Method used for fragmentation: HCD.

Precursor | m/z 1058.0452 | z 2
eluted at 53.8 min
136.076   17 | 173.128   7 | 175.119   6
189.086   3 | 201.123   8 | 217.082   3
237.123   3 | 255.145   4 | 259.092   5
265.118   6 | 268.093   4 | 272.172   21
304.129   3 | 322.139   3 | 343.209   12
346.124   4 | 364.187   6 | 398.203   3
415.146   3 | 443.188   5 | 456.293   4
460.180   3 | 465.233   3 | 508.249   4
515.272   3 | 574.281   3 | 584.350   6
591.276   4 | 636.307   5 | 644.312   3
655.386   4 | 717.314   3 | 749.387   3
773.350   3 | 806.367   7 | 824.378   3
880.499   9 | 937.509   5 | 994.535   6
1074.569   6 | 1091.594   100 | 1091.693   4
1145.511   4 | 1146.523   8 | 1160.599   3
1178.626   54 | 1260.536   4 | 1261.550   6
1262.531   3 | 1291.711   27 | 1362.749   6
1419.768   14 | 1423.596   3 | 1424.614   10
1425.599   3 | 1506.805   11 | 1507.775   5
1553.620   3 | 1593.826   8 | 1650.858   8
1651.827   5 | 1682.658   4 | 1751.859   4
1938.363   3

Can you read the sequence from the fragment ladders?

The precursor's neutral mass is 2114.076 Da, given m/z 1058.0452 and charge 2+.

Take water plus a proton (19.018) as the start and read the y series from the C-terminus:
y1 175.119: +156.101 = R
y2 272.172: +97.053 = P
y3 343.209: +71.037 = A
y4 456.293: +113.084 = L/I
y5 584.350: +128.057 = Q
y6 655.386: +71.036 = A
y8 880.499: +225.113 = a gap that fits P + Q (order open)
y? 994.535: +114.036 = a mass that would fit N, or G + G
y? 1091.594: +97.059 = P
y? 1178.626: +87.032 = S
y? 1291.711: +113.085 = L/I
y? 1362.749: +71.038 = A
y? 1419.768: +57.019 = G
y? 1506.805: +87.037 = S
y? 1593.826: +87.021 = S
y? 1650.858: +57.032 = G
How far from the last y ion to MH+? 464.23 = a gap of unknown composition

Take a proton (1.007) as the start and read the b series from the N-terminus:
b2 201.123: +200.116 = a gap that fits L/I + S, or T + V (order open)
b3 364.187: +163.064 = Y
b4 465.233: +101.046 = T
b? 824.378: +359.145 = a gap of unknown composition

These singly charged ions give only part of the sequence: [200.116 Da]YTGSSGALSP[114.036 Da][225.113 Da]AQLAPR. Any L could be I.

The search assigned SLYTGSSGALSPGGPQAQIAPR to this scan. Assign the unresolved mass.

200.116 = SL (calculated 200.116)
114.036 = GG (calculated 114.043)
225.113 = PQ (calculated 225.111)
The peptide's calculated mass is 2114.076 Da.

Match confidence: 99%
Interpreted peaks: y1 at 175.119, y2 at 272.172, y3 at 343.209, y4 at 456.293, y5 at 584.350, y6 at 655.386, y8 at 880.499, y10 at 994.535, y11 at 1091.594, y12 at 1178.626, y13 at 1291.711, y14 at 1362.749, y15 at 1419.768, y16 at 1506.805, y17 at 1593.826, y18 at 1650.858, b2 at 201.123, b3 at 364.187, b4 at 465.233, b9 at 824.378, y2-NH3 at 255.145, y11-NH3 at 1074.569, b6-H2O at 591.276, b9-H2O at 806.367, a2 at 173.128, internal-YT-CO at 237.123, internal-YT at 265.118, internal-YTG-H2O at 304.129, internal-YTG at 322.139, internal-PGGPQA at 508.249, imm. Y at 136.076